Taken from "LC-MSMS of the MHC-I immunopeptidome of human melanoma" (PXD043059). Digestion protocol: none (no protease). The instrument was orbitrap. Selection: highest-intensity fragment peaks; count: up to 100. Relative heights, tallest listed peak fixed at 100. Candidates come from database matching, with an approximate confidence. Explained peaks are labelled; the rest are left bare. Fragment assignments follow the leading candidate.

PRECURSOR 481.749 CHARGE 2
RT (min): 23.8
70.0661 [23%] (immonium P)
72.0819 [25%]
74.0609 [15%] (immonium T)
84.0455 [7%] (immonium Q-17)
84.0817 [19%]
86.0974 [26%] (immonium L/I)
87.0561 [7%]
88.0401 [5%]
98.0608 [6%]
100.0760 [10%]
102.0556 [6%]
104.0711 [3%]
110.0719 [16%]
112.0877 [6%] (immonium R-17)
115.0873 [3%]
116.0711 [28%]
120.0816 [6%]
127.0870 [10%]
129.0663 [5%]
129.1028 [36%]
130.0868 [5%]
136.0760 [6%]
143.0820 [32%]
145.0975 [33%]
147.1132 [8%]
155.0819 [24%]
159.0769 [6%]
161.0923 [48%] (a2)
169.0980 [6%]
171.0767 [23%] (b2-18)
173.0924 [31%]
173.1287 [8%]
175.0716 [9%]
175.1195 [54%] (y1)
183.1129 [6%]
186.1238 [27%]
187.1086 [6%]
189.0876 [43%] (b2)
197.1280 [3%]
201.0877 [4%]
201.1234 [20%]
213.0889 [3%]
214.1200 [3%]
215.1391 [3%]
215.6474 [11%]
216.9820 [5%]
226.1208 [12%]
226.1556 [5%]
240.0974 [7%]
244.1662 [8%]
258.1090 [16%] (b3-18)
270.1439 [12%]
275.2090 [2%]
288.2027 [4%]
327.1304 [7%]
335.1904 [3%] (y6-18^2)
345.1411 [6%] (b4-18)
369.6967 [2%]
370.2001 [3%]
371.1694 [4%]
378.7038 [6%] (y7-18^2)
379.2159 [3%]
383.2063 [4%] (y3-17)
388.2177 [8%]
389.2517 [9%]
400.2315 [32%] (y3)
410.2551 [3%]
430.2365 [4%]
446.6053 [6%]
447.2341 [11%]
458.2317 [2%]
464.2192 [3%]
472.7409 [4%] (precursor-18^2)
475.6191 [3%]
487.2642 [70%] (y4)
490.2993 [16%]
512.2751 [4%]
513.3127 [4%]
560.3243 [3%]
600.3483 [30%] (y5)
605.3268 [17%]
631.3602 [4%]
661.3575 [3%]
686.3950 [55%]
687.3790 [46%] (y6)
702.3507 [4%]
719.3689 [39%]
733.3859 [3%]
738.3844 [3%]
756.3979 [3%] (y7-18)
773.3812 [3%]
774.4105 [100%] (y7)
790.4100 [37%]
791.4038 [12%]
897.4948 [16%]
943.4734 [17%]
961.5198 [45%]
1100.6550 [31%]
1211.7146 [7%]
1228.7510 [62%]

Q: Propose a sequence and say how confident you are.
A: STSSLSPQR
Probability: 99%

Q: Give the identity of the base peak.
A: The ion y7 accounts for m/z 774.4105: the last 7 residues (SSLSPQR), charge 1+.

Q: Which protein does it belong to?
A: Histone-lysine N-methyltransferase 2A (KMT2A, Q03164), residues 2196 to 2204.

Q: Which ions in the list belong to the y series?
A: y1, y3, y4, y5, y6 and y7.